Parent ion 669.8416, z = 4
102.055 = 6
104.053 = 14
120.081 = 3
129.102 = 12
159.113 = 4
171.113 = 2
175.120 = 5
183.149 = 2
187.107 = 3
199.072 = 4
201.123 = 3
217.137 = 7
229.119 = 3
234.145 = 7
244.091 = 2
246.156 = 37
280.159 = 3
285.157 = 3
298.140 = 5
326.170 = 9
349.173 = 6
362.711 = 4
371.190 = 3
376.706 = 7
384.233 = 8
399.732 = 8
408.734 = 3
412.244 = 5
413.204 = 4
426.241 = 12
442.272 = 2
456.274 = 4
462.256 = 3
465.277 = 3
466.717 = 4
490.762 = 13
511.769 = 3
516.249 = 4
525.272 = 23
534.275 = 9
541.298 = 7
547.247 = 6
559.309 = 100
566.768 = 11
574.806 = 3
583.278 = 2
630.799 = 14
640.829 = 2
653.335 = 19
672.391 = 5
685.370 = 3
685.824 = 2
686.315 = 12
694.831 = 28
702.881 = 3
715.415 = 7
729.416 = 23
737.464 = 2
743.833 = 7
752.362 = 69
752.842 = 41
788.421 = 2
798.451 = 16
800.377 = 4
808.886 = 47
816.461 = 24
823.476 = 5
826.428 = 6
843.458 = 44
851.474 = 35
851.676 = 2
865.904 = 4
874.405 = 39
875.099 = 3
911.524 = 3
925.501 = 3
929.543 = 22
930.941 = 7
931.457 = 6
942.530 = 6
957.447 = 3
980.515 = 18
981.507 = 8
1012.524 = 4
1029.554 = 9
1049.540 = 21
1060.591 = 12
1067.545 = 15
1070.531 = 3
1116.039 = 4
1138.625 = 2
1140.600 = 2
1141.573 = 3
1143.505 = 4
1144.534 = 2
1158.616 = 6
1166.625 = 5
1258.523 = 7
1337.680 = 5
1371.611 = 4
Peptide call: IGFKPTATLMIDQQTVNRDGEDAR, very high, 99%
Modifications: none
Calculated mass: 2675.3337 Da
Intensity explained: 36%
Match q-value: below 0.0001
Source protein: Chorismate synthase (aroC, B2UNJ5)
Residues: 298-321
Taxon: Akkermansia muciniphila
Precursor neutral mass: 2675.337 Da
Labelled peaks:
ion	m/z
y1	175.120
y2	246.156
y5	547.247
y8^2	466.717
y9^2	516.249
y10^2	566.768
y11^2	630.799
y12^2	694.831
y14^2	808.886
y15^2	874.405
y15^3	583.278
y16^2	930.941
y20^2	1116.039
b2	171.113
b7	715.415
b8	816.461
b8^2	408.734
b9	929.543
b9^2	465.277
b10	1060.591
y7-H2O	800.377
y12-NH3	1371.611
y12-H2O^2	685.824
y12-NH3^2	686.315
y13-NH3^2	743.833
y15-NH3^2	865.904
b8-H2O	798.451
b8-H2O^2	399.732
b9-H2O	911.524
b9-H2O^2	456.274
internal-PTAT	371.190
imm. E	102.055
imm. M	104.053
imm. F	120.081
Likely also present: AGVRPGDVVESVNGIPLDSK [z=3] - y2 234.145, y3 349.173, b4 384.233, y4 462.256, y5 559.309, b7 653.335, y6 672.391, y7 729.416, y8 843.458, b9 851.474, y9 942.530, b10 980.515, y10 1029.554, b11 1067.545, b14 1337.680

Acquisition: Source organism: Akkermansia muciniphila ATCC BAA-835. Sample conditions: strain: MucT (ATCC BAA-835); material: cells; medium: basal medium; treatment: vehicle control; time: 21 h. Proteins were proteolysed with trypsin. Mass spectrometer: Orbitrap Exploris 480. Fragmentation method: HCD.